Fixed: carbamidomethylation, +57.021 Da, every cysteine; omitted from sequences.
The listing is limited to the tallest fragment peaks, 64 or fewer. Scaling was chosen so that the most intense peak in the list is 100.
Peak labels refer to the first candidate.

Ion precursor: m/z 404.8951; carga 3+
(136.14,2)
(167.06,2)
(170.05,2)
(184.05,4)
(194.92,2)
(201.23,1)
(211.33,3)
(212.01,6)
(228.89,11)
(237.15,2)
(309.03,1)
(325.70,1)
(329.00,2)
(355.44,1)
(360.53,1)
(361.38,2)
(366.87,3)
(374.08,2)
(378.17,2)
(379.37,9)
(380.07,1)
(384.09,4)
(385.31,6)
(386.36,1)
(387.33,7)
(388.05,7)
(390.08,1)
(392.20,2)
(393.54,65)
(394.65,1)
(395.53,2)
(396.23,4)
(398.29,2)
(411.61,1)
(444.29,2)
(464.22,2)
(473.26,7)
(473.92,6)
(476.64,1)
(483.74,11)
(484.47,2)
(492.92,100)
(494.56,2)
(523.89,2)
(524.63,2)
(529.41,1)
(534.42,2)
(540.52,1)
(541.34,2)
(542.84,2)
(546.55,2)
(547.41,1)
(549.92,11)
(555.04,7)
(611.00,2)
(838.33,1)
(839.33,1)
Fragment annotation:
  228.89 b2
  483.74 y8-H2O²⁺
  492.92 y8²⁺
  549.92 y9²⁺
Likeliest peptide: NNPDRLEVKK
Confidence in the match: secure
Mods: none | Molecular formula: C51H89N17O17 | Matched intensity: 39% | Bond coverage: 2 of 9 | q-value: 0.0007 | Protein: Large ribosomal subunit protein bL33 (rpmG, A0A2T5ILD9) | Position in protein: 25-34 | Precursor neutral mass: 1211.663 Da | Order taken from the database: P3-K10

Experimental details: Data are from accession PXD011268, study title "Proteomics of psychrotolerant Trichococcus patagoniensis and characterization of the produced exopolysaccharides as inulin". Taxonomy: Trichococcus patagoniensis. The sample: strain: DSM 18806T; material: cells; treatment: growth at 30 °C; extract: French press lysate, in-gel tryptic digest; fraction: gel slice d. enzyme=trypsin. Instrument: LTQ Orbitrap; fragmentation: CID. Fragments were measured at unit resolution, so match them within 0.5 m/z.